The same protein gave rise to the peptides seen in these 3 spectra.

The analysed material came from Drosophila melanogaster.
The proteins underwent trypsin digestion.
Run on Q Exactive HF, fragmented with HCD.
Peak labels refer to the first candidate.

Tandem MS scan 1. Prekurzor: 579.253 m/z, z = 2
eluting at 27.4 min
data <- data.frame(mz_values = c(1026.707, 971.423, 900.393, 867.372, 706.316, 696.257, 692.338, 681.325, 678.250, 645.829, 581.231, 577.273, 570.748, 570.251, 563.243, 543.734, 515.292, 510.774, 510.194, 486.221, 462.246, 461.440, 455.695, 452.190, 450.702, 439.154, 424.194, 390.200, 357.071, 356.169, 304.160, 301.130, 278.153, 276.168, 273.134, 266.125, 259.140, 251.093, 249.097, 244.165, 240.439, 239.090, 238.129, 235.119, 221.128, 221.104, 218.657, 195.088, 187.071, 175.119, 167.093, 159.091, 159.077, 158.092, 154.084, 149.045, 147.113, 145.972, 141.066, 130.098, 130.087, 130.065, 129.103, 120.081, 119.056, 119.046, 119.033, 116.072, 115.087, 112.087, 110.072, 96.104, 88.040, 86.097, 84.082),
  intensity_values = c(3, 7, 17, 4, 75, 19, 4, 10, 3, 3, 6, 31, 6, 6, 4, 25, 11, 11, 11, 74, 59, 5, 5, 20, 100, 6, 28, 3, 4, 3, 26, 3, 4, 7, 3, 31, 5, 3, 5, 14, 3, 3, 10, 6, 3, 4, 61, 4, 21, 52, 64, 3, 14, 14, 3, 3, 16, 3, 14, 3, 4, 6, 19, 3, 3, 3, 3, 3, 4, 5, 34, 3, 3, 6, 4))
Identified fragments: {"88.040": "immonium D", "110.072": "immonium H", "112.087": "immonium R-17", "158.092": "y1-17", "159.077": "a2", "159.091": "immonium W", "175.119": "y1", "187.071": "b2", "238.129": "int AH(cam)-28", "259.140": "y2-17", "266.125": "int AH(cam)", "276.168": "y2", "424.194": "a4", "439.154": "int H(cam)ED", "450.702": "y6^2", "452.190": "b4", "462.246": "y3", "486.221": "y7^2", "510.194": "int DAH(cam)E", "543.734": "y8^2", "570.251": "prec-18^2", "570.748": "prec-18^2 13C", "577.273": "y4", "581.231": "b5", "678.250": "b6-18", "696.257": "b6", "706.316": "y5", "900.393": "y6"}
Sequences that fit:
  ADAH(cam)EDWTR (fairly confident)

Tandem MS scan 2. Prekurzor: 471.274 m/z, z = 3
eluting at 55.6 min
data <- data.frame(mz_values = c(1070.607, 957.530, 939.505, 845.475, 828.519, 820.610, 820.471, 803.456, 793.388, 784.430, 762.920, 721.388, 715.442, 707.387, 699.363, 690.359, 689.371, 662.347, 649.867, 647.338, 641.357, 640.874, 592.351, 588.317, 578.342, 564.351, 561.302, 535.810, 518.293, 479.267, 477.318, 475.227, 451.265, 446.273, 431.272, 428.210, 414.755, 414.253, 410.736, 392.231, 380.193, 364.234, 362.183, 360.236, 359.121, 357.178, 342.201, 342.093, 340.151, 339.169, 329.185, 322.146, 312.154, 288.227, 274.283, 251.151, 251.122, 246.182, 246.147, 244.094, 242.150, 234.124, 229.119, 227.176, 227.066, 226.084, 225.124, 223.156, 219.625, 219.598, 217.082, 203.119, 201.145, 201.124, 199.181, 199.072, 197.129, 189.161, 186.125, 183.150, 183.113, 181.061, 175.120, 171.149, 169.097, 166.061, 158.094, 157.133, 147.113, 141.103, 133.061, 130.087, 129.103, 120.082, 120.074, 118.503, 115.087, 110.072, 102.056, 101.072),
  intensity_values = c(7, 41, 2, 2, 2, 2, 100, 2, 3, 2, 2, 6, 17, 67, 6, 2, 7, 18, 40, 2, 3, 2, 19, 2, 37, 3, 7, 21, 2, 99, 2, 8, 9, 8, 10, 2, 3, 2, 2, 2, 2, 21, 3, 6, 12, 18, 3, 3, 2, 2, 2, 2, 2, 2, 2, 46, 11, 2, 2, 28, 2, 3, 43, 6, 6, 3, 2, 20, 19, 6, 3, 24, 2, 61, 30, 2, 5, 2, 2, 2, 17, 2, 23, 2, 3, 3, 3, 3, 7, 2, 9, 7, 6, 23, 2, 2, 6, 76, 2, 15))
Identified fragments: {"102.056": "immonium E", "110.072": "immonium H", "120.082": "immonium F", "158.094": "y1-17", "175.120": "y1", "199.181": "int IL-28", "201.124": "a2", "223.156": "int LH-28", "227.176": "int IL", "229.119": "b2", "251.151": "int LH", "342.201": "b3", "360.236": "y2", "362.183": "int HLE-18", "364.234": "int ILH", "380.193": "int HLE", "410.736": "y6^2", "431.272": "y3", "477.318": "int ILHL", "479.267": "y7^2", "535.810": "y8^2", "564.351": "a5", "578.342": "y4", "592.351": "b5", "641.357": "y10-17^2", "649.867": "y10^2", "689.371": "y5-18", "690.359": "y5-17", "707.387": "y5", "820.471": "y6", "957.530": "y7", "1070.607": "y8"}
Sequences that fit:
  IDILHLEFAK(cam)R (fairly confident)

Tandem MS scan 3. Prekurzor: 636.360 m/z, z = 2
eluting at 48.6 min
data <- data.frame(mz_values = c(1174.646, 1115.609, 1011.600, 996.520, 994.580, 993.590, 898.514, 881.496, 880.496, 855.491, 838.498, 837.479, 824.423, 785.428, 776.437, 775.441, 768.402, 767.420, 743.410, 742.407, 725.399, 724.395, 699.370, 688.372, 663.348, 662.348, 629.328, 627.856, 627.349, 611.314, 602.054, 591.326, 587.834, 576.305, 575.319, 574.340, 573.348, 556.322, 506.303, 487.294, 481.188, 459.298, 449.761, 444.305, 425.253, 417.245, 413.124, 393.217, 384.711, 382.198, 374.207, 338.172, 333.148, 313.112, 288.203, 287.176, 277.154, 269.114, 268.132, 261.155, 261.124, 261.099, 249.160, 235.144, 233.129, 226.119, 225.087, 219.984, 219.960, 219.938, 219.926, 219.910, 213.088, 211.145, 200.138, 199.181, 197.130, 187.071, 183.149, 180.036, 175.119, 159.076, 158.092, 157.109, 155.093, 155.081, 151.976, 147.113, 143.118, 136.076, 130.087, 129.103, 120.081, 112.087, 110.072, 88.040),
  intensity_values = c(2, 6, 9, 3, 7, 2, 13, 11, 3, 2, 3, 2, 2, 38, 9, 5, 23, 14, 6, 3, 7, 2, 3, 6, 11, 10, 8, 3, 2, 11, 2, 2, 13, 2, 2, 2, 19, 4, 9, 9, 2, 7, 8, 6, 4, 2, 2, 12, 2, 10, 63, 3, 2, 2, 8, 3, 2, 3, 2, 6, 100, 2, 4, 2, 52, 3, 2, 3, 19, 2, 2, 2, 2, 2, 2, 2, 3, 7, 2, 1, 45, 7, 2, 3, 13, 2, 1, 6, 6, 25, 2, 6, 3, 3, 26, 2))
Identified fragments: {"88.040": "immonium D", "112.087": "immonium R-17", "136.076": "immonium Y", "157.109": "y1-18", "158.092": "y1-17", "175.119": "y1", "183.149": "int LP-28", "211.145": "int LP", "213.088": "int PD", "233.129": "a2", "249.160": "int YI-28", "261.124": "b2", "277.154": "int YI", "374.207": "b3", "393.217": "y6^2", "444.305": "y3", "449.761": "y7^2", "459.298": "a4", "487.294": "b4", "506.303": "y8^2", "556.322": "y4-17", "573.348": "y4", "587.834": "y9^2", "611.314": "int PDELR", "627.349": "prec-18^2", "627.856": "prec-18^2 13C", "688.372": "y5", "699.370": "b6", "767.420": "y6-18", "768.402": "y6-17", "785.428": "y6", "880.496": "y7-18", "881.496": "y7-17", "898.514": "y7", "993.590": "y8-18", "994.580": "y8-17", "1011.600": "y8", "1174.646": "y9"}
Sequences that fit:
  PYILPDELRR (confident)

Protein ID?
Alpha-actinin, sarcomeric (Actn, P18091).

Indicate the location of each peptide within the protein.
ADAHEDWTR (435-443), IDILHLEFAKR (539-549), PYILPDELRR (873-882).

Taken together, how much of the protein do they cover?
30 of 924 residues covered (3%).